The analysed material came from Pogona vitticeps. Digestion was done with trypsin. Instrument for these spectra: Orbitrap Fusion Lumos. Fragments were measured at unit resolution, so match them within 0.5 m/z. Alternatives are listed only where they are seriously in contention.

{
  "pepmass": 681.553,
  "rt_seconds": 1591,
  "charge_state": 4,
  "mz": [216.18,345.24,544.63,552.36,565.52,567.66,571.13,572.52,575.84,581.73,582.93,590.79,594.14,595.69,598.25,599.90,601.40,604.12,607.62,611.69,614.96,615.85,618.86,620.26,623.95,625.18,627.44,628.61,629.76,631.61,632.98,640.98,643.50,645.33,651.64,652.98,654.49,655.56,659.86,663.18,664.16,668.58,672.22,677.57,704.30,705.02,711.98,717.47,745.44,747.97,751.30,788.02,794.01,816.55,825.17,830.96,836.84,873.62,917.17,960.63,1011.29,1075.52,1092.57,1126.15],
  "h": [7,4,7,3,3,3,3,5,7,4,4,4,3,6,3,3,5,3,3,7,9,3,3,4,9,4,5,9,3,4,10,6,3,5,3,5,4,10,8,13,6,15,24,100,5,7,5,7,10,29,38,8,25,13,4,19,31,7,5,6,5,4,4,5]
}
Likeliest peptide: SQEKTETSSNHSQESGRETPC[Carbamidomethyl]STR [99%]
Chemical formula: C104H171N37O47S; Monoisotopic mass: 2722.1849 Da; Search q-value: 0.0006; Species: Pogona vitticeps; Measured neutral mass: 2722.183 Da
Peaks accounted for:
- 620.26: y5
- 747.97: y13^2
- 816.55: y14^2
- 1126.15: y20^2
- 751.30: y20^3
- 794.01: y21^3
- 836.84: y22^3
- 216.18: b2
- 1092.57: b10
- 830.96: b15^2
- 668.58: b18^3 or y18-18^3